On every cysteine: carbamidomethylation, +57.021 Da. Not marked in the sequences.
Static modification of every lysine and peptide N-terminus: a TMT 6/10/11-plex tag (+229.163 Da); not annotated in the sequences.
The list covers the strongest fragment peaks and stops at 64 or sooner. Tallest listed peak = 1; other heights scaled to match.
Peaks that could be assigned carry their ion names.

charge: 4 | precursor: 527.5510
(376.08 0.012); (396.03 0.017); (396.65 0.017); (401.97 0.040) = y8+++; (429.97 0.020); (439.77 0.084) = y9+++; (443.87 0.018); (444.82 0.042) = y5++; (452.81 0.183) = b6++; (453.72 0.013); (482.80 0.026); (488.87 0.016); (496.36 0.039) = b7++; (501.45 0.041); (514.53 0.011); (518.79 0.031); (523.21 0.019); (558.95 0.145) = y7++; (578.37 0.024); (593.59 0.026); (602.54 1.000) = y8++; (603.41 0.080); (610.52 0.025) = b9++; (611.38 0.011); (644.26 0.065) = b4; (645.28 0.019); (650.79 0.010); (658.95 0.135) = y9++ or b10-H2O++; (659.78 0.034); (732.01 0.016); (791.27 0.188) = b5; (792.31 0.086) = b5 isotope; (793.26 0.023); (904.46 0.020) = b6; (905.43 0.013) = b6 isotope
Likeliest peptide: IGEDFISDLDQLRK 99%
PTMs: only the fixed ones; Formula: C88[13C]8H157N21[15N]2O29; Calculated monoisotopic mass: 2106.1727 Da; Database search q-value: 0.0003; Neutral mass: 2106.175 Da; Order not fixed by the main ion series: I1-D4, D8-L9, D10-K14

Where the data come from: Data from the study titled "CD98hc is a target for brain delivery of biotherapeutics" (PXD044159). The sample analysed here came from Homo sapiens. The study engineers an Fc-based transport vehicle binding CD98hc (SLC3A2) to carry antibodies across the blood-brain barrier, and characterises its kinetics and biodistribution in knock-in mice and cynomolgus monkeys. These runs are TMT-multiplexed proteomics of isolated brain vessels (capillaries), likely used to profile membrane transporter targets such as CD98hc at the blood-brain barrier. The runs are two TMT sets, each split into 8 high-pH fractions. Peptides were produced with trypsin as the protease. Measured on Orbitrap Fusion (CID). Fragment tolerance: 0.5 m/z.